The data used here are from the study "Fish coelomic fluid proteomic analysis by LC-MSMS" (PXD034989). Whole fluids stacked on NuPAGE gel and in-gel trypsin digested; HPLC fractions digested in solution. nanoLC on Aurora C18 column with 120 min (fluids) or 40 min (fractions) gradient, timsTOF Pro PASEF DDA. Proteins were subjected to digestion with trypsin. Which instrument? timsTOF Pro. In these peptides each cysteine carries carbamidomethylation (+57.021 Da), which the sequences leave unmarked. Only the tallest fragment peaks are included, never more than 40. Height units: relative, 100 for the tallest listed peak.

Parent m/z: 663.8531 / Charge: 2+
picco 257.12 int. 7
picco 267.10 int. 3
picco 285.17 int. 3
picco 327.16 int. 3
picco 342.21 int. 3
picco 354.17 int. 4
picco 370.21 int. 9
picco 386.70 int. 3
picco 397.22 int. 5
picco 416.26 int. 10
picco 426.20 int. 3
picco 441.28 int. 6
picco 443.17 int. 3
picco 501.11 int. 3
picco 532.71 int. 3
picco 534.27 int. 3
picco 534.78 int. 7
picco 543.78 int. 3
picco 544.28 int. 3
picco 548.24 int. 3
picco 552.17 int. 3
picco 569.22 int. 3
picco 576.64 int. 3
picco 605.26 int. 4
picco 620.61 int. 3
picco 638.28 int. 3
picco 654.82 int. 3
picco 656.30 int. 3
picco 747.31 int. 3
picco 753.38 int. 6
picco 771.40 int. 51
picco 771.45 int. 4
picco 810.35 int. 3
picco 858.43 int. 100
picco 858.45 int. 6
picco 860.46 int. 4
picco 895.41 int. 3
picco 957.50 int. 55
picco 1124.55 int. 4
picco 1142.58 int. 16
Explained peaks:
* 416.26 = y3 +LQR
* 771.40 = y6 +PEE
* 858.43 = y7 +S
* 957.50 = y8 +V
* 1142.58 = y10 +GQ
* 370.21 = b4
* 285.17 = y2-18
* 753.38 = y6-18
* 534.27 = y9-18(2+)
* 342.21 = a4
* 257.12 = int AGQ
* 443.17 = int SPEE
Call: LAGQVSPEELQR
Confidence in the match: 90%
Precursor mass error: -1.7 ppm; Matched intensity: 72%; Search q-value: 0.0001; Observed mass: 1325.692 Da